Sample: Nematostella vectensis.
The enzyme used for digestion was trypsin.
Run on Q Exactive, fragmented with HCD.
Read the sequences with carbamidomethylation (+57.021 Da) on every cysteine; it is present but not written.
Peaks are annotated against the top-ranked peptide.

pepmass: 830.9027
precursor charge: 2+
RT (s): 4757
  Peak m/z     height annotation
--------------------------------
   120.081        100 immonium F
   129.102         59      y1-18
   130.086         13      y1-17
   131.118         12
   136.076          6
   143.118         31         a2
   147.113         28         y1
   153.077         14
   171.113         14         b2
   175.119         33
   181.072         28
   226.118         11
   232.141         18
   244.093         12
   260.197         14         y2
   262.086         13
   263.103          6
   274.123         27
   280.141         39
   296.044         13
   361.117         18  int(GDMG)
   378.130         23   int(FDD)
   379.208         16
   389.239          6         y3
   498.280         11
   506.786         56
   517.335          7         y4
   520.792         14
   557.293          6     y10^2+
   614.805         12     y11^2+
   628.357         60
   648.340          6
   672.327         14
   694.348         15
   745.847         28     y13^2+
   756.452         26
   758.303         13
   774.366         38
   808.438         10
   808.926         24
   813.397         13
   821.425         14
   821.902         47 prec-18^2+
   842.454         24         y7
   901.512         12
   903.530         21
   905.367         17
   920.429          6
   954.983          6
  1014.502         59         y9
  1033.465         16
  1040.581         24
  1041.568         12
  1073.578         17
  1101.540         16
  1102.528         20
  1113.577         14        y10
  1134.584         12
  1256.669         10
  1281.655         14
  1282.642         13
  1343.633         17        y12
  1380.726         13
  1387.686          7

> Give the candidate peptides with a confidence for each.
GLFDDVGDMGHKELK (98%)

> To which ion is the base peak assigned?
You are looking at immonium F at m/z 120.081, which corresponds to the immonium ion of phenylalanine.

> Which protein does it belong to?
Uncharacterized protein (NEMVEDRAFT_v1g242245, A7S1R9), residues 211 to 225.

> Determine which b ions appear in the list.
b2.